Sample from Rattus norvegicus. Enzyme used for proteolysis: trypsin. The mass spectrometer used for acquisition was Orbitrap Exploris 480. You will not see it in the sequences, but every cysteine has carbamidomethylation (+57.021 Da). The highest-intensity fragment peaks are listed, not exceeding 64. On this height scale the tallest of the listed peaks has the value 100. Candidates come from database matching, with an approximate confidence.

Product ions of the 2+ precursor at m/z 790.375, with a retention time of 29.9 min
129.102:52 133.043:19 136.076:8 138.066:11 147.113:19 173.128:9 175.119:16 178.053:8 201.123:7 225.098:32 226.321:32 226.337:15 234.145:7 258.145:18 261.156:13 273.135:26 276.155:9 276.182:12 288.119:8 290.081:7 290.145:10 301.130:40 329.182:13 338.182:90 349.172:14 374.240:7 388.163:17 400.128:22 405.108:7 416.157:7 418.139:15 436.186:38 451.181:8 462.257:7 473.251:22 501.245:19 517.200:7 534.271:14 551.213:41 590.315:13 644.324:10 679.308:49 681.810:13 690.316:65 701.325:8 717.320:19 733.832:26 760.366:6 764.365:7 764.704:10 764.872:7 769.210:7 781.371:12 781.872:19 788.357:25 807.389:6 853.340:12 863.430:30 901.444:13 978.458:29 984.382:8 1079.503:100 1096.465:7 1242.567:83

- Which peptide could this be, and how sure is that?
  LSHYTDAIKDCEK
Posterior probability: 99%

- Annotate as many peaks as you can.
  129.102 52 y1-H2O
133.043 19 Imm-C(cam)
136.076 8 Imm-Y
138.066 11 unassigned
147.113 19 y1
173.128 9 a2
175.119 16 unassigned
178.053 8 unassigned
201.123 7 b2
225.098 32 int(SH)
226.321 32 unassigned
226.337 15 unassigned
234.145 7 unassigned
258.145 18 y2-H2O
261.156 13 unassigned
273.135 26 int(HY-CO)
276.155 9 y2
276.182 12 unassigned
288.119 8 int(TDA)
290.081 7 int(CE)
290.145 10 unassigned
301.130 40 int(HY)
329.182 13 unassigned
338.182 90 b3
349.172 14 unassigned
374.240 7 unassigned
388.163 17 int(SHY)
400.128 22 unassigned
405.108 7 int(DCE)
416.157 7 unassigned
418.139 15 unassigned
436.186 38 y3
451.181 8 int(YTDA)
462.257 7 unassigned
473.251 22 a4
501.245 19 b4
517.200 7 int(HYTD)
534.271 14 unassigned
551.213 41 y4
590.315 13 unassigned
644.324 10 unassigned
679.308 49 y5
681.810 13 unassigned
690.316 65 y11 2+
701.325 8 unassigned
717.320 19 b6
733.832 26 y12 2+
760.366 6 a7
764.365 7 unassigned
764.704 10 unassigned
764.872 7 unassigned
769.210 7 unassigned
781.371 12 p-H2O 2+
781.872 19 p-H2O 2+ 13C
788.357 25 b7
807.389 6 unassigned
853.340 12 unassigned
863.430 30 y7
901.444 13 b8
978.458 29 y8
984.382 8 unassigned
1079.503 100 y9
1096.465 7 unassigned
1242.567 83 y10

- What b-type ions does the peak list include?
  b2, b3, b4, b6, b7 and b8.

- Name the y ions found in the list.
  y1, y2, y3, y4, y5, y7, y8, y9, y10, y11 and y12.